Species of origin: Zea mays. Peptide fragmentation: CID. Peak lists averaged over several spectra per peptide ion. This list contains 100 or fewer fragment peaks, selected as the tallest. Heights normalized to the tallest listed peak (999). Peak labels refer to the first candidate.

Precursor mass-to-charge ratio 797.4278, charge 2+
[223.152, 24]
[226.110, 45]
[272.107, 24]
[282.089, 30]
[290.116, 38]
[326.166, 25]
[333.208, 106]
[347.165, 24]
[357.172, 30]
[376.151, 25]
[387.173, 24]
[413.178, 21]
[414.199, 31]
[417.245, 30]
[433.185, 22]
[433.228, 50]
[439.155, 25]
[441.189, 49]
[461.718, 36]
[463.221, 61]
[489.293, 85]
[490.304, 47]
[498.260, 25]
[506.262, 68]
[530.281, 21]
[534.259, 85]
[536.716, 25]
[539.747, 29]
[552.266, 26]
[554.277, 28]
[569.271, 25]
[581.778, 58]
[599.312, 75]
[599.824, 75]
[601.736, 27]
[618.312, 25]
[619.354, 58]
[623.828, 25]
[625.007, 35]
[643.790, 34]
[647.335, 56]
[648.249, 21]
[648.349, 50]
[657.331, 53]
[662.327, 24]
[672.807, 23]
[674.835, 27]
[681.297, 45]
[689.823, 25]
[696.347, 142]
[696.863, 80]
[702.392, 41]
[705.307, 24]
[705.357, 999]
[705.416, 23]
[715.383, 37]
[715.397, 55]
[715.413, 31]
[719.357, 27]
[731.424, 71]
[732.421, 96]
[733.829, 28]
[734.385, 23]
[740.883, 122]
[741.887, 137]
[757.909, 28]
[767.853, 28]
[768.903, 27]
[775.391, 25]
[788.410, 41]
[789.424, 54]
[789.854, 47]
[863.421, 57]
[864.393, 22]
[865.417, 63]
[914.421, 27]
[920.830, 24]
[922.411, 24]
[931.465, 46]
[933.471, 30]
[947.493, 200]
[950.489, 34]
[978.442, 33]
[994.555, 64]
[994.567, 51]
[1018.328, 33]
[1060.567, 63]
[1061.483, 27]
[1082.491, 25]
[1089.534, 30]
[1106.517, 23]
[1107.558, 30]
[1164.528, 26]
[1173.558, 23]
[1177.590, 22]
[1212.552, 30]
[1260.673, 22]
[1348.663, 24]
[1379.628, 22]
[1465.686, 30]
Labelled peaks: 333.208 y3, 489.293 y5, 731.424 y7, 947.493 y9, 1060.567 y10, 599.312 y11^2, 705.357 y13^2, 740.883 y14^2, 534.259 b5, 647.335 b6, 863.421 b8, 581.778 b11^2, 1348.663 b13, 674.835 b13^2, 696.347 y13-H2O^2, 696.863 y13-NH3^2, 715.383 b14-H2O^2, 506.262 a5, 619.354 a6, 788.410 p-H2O^2, 463.221 internal-PDHL, 490.304 y5 isotope
Proposed sequence: IAPDHLTDLEGVSVK 0.99
PTMs: none
Theoretical neutral mass: 1592.8410 Da
Matched intensity: 49%
Bond coverage: 10 of 14
Residues the ladder does not order: P3-D4, T7-D8, L9-E10, V14-K15